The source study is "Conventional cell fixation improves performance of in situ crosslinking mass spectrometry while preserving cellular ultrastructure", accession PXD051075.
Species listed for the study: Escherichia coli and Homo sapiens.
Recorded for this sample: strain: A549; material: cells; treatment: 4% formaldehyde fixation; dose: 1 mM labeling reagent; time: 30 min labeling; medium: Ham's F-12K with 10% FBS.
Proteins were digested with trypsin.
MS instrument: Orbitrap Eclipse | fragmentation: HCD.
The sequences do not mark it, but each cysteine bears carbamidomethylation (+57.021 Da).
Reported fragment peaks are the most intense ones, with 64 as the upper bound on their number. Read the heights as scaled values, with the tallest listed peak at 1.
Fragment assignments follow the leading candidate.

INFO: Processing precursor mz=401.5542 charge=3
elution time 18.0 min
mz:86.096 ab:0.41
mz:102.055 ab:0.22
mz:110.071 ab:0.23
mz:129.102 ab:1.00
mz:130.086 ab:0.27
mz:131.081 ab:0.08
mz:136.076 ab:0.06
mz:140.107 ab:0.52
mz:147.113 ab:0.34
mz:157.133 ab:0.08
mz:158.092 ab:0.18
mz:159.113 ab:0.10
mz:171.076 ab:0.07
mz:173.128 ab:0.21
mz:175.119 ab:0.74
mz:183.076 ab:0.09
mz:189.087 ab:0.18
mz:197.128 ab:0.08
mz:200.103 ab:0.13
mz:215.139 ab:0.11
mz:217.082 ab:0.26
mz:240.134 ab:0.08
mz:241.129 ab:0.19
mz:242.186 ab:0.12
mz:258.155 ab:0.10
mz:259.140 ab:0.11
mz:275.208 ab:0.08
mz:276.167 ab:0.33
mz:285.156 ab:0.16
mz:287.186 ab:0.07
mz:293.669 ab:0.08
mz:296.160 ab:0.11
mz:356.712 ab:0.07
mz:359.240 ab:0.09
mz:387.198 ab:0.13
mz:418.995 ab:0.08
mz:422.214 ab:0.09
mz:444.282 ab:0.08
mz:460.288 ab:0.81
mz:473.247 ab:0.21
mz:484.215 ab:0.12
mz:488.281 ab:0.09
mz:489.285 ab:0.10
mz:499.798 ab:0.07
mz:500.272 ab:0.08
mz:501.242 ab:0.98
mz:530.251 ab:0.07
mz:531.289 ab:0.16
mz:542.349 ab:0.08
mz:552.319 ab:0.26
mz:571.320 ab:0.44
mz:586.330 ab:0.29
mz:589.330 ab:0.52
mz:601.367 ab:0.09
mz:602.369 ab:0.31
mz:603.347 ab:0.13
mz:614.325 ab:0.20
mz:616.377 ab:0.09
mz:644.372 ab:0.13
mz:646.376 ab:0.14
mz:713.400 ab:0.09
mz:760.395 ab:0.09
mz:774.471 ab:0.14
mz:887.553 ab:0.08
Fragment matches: 86.096 Imm-L/I | 102.055 Imm-E | 158.092 y1-NH3 | 175.119 y1 | 241.129 b2-NH3 | 258.155 b2 | 259.140 y2-NH3 | 276.167 y2 | 387.198 b3 | 460.288 y3 | 473.247 a4 | 484.215 b4-NH3 | 501.242 b4 | 571.320 y4-H2O | 586.330 a5 | 589.330 y4 | 614.325 b5
Best candidate: TRENLEK[+56.0262]TR
Match confidence: strong, 90%
Elemental formula: C49H87N17O18; Error: -0.6 ppm; Matched intensity: 46%; From protein: Caveolae-associated protein 1 (CAVIN1, Q6NZI2); Taxon: Homo sapiens